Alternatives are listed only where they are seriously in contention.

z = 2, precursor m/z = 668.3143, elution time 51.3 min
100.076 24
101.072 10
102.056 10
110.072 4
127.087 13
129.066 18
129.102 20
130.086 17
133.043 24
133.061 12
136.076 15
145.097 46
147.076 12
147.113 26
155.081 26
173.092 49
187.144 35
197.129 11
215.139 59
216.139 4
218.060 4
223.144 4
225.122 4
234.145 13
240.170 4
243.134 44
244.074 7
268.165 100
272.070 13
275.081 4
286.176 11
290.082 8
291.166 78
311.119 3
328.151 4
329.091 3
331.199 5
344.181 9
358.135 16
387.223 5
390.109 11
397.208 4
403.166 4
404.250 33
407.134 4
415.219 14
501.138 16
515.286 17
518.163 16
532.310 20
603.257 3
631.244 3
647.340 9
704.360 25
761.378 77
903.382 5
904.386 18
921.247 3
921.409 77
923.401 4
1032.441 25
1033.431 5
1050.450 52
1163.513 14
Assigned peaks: 101.07 Imm-Q; 102.06 Imm-E; 129.10 y1-H2O; 130.09 y1-NH3; 133.04 Imm-C(cam); 145.10 a2; 147.11 y1; 155.08 b2-H2O; 173.09 b2; 187.14 int(TL-CO); 197.13 int(TL-H2O); 215.14 int(TL); 218.06 int(C[Carbamidomethyl]G); 225.12 int(LE-H2O); 234.15 y2; 243.13 int(LE); 268.17 b3-H2O; 272.07 int(EC[Carbamidomethyl]-H2O); 275.08 int(C[Carbamidomethyl]GG); 286.18 b3; 290.08 int(EC[Carbamidomethyl]); 291.17 y3; 344.18 int(TLE); 358.14 int(GGDQ); 387.22 y4-NH3; 390.11 int(C[Carbamidomethyl]GGD); 397.21 b4-H2O; 403.17 int(LEC[Carbamidomethyl]); 404.25 y4; 415.22 b4; 515.29 y5-NH3; 532.31 y5; 647.34 y6; 704.36 y7; 761.38 y8; 904.39 y9-NH3; 921.41 y9; 1032.44 y10-H2O; 1033.43 y10-NH3; 1050.45 y10
What it could be:
1. ATLEC[Carbamidomethyl]GGDQIGSK | very high, 99%
Mods: carbamidomethylation on C5
Explained intensity: 84%
Bond coverage: 11 of 12
From protein: aldehyde dehydrogenase (NAD(+)) (ALDH2B4, I1KCH8)
Location: 404-416
Measured neutral mass: 1334.614 Da

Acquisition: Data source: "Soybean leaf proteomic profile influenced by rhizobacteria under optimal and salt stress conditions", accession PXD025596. The specimen is from Glycine max. Enzyme used for proteolysis: trypsin. Acquisition instrument: Q Exactive HF.